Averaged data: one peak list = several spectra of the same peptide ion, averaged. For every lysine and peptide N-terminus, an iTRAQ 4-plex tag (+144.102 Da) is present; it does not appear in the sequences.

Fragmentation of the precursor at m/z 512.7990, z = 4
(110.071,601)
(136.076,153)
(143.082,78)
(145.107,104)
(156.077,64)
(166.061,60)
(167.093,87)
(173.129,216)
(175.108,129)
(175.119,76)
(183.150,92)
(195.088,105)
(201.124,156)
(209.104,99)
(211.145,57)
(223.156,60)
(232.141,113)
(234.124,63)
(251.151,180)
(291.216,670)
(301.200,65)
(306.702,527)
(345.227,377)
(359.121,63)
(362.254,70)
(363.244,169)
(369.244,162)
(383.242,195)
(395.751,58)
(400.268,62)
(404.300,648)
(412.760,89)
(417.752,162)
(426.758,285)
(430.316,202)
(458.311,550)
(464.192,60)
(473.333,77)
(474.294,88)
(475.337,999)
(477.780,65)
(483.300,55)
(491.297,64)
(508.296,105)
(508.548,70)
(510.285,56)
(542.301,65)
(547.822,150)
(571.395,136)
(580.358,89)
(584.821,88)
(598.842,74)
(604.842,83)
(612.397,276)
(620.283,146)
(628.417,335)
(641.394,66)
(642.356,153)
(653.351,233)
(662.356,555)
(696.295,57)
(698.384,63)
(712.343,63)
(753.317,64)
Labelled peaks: 110.071: immonium H; 145.107: tag ion; 167.093: GH-CO internal; 173.129: SL-CO internal; 195.088: GH internal; 201.124: SL internal; 209.104: HA internal; 223.156: LH-CO internal; 232.141: b1; 251.151: LH internal; 291.216: y1; 306.702: y4²⁺; 345.227: b2; 359.121: END internal; 363.244: y5²⁺; 383.242: b6²⁺; 404.300: y2; 417.752: b7-H2O²⁺; 426.758: b7²⁺; 430.316: a3; 458.311: b3; 474.294: b8-H2O²⁺; 475.337: y3; 477.780: y7²⁺; 483.300: b8²⁺; 508.296: precursor-H2O⁴⁺; 508.548: precursor-NH3⁴⁺; 542.301: y8²⁺; 547.822: b9²⁺; 571.395: b4; 598.842: y9²⁺; 604.842: b10²⁺; 612.397: y4; 628.417: b5; 642.356: y10²⁺; 653.351: b11-H2O²⁺; 662.356: b11²⁺
Candidate sequences:
#1 SILIGHSLENDLHALK	0.99
Mods: only the fixed ones
Formula: C86[13C]6H154N24[15N]2O26
Theoretical neutral mass: 2047.1670 Da
Explained intensity: 81%

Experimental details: This sample is of Plasmodium falciparum origin. Ions fragmented via HCD.